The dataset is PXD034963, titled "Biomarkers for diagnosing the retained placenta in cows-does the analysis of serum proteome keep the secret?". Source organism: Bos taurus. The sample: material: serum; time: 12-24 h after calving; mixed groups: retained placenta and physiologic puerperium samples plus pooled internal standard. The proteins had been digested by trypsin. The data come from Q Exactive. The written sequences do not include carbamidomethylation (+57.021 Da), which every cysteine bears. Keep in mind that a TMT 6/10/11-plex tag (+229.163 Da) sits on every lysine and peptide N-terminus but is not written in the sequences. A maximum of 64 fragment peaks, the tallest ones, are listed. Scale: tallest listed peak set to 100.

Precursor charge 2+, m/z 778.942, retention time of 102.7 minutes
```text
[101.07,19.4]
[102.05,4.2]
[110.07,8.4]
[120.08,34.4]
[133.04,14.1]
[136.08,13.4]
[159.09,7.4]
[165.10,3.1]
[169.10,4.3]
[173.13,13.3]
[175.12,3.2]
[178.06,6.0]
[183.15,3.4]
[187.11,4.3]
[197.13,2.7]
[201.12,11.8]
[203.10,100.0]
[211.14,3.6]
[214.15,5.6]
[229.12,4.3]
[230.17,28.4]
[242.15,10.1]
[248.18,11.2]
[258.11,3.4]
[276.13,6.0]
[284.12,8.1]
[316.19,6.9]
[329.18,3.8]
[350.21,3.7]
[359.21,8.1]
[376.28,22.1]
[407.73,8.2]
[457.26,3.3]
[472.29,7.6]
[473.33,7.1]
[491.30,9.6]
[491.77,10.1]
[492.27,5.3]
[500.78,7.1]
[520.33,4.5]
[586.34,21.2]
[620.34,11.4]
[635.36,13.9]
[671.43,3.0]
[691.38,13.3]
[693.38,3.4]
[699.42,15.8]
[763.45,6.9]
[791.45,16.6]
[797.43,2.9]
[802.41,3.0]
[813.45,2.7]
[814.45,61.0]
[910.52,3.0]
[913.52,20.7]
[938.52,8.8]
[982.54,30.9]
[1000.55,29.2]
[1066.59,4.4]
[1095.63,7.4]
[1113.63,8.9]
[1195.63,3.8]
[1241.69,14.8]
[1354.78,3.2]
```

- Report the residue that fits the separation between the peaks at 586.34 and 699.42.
  The gap is 113.08, which matches leucine or isoleucine (L/I), residue mass 113.08.

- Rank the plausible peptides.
  * ELNLDVSIQLPS [99%]

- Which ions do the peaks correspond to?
  imm(Q) 101.07
imm(E) 102.05
internal VS-H2O 169.10
internal SI-CO 173.13
internal LP-CO 183.15
internal VS 187.11
internal SI 201.12
y2 203.10
internal LP 211.14
internal IQ-CO 214.15
internal LD 229.12
tag ion 230.17
internal IQ 242.15
y3 316.19
internal SIQ 329.18
b1 359.21
b2 472.29
b3 586.34
a4 671.43
b4 699.42
b5 814.45
b6 913.52
b7-H2O 982.54
b7 1000.55
b8-H2O 1095.63
b8 1113.63
b9 1241.69
b10 1354.78

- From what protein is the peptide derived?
  Complement C3 (C3, Q2UVX4), residues 1290 to 1301 (other genes whose proteins hold it: 1).

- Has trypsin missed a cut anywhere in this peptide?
  Count: 0.

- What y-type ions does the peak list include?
  y2 and y3.